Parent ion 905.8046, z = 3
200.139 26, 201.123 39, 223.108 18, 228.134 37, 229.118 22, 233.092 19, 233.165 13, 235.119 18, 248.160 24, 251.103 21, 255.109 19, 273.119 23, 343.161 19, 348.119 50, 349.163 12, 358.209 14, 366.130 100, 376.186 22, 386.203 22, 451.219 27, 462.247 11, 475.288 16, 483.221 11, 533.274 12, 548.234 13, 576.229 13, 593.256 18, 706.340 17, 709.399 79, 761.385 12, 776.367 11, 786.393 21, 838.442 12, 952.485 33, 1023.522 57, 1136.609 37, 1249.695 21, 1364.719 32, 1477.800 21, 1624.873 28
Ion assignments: 200.139 is IN-CO internal; 201.123 is DI-CO internal; 223.108 is a(2); 228.134 is IN internal; 229.118 is DI internal; 233.092 is b(2)-H2O; 235.119 is PH internal; 248.160 is y(2); 251.103 is b(2); 273.119 is GGSA internal; 343.161 is DIN internal; 348.119 is b(3)-H2O; 349.163 is PHN internal; 366.130 is b(3); 376.186 is FLD internal; 462.247 is PHNI internal; 475.288 is y(4); 576.229 is b(5)-NH3; 593.256 is b(5); 706.340 is b(6); 709.399 is y(6); 838.442 is y(7); 952.485 is y(8); 1023.522 is y(9); 1136.609 is y(10); 1249.695 is y(11); 1364.719 is y(12); 1477.800 is y(13); 1624.873 is y(14)
Match: YSDINIGGSAIFLDLLANEPHNITK
Probability correct: 99%
Mods: none | Theoretical neutral mass: 2714.3915 Da | Precursor mass error: +0.2 ppm | Cleavages seen: 15 of 24 | Protein's organism: Aliivibrio salmonicida | Measured neutral mass: 2714.392 Da | Order taken from the database: Y1-S2, I4-N5, G7-I11, P20-H21, N22-I23, T24-K25

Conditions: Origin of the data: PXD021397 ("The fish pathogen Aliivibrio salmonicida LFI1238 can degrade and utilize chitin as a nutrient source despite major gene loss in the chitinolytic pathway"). The sample was prepared from Aliivibrio salmonicida LFI1238. Recorded for this sample: strain: LFI1238; medium: minimal medium with 1% beta-chitin as sole carbon source; time: mid-exponential phase. Enzyme used for proteolysis: trypsin. Instrument: Q Exactive, HCD.